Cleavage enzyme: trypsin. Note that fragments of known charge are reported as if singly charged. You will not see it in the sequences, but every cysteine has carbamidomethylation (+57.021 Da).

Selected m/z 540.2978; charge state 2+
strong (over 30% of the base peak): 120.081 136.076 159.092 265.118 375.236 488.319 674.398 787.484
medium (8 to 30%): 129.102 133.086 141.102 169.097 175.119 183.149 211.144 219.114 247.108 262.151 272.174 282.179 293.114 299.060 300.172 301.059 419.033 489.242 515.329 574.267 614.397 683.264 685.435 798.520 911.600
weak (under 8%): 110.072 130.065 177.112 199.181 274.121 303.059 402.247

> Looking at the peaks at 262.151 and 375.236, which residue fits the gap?
Gap 113.085: leucine or isoleucine (L/I), residue mass 113.084.

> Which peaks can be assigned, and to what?
immonium Y = 136.08; immonium W = 159.09; y1 = 175.12; y2 = 262.15; a2 = 265.12; LW-28 internal = 272.17; b2 = 293.11; LW internal = 300.17; y3 = 375.24; y4 = 488.32; b4-18 = 574.27; y5 = 674.40; y6 = 787.48

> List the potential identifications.
EYLWLLSR, probability 0.99

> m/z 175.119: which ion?
You are looking at y1 at m/z 175.119, which corresponds to the last residue (R), charge 1+.